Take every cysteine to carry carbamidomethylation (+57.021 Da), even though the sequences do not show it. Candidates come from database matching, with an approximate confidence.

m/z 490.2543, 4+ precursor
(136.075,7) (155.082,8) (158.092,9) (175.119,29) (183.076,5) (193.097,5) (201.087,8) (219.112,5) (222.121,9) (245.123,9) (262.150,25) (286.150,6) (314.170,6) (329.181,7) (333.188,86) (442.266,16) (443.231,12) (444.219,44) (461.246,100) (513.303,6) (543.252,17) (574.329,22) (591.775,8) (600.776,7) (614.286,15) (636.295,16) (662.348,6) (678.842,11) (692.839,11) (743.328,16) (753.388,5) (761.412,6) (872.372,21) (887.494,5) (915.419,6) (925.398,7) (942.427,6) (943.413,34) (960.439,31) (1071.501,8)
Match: ERQEAEEAKEALLQASR [confident]
Modifications: none | Elemental formula: C80H136N26O31 | Share of listed intensity explained: 85% | Cleavages seen: 14 of 16 | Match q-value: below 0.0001 | Precursor neutral mass: 1956.988 Da | Order not shown by the fragments: E1-R2, Q3-E4
Fragment matches: 175.119: y1, 262.150: y2, 333.188: y3, 461.246: y4, 574.329: y5, 887.494: y8, 286.150: b2, 543.252: b4, 614.286: b5, 743.328: b6, 872.372: b7, 943.413: b8, 1071.501: b9, 600.776: b10^2, 636.295: b11^2, 692.839: b12^2, 158.092: y1-NH3, 245.123: y2-NH3, 443.231: y4-H2O, 444.219: y4-NH3, 222.121: y4-H2O^2, 925.398: b8-H2O, 591.775: b10-H2O^2, 915.419: a8, 183.076: internal EA-H2O, 201.087: internal EA, 314.170: internal EAL, 329.181: internal EAK, 442.266: internal KEAL

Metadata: Organism of origin: Mus musculus. For digestion, trypsin was used. Instrument: Q Exactive, HCD.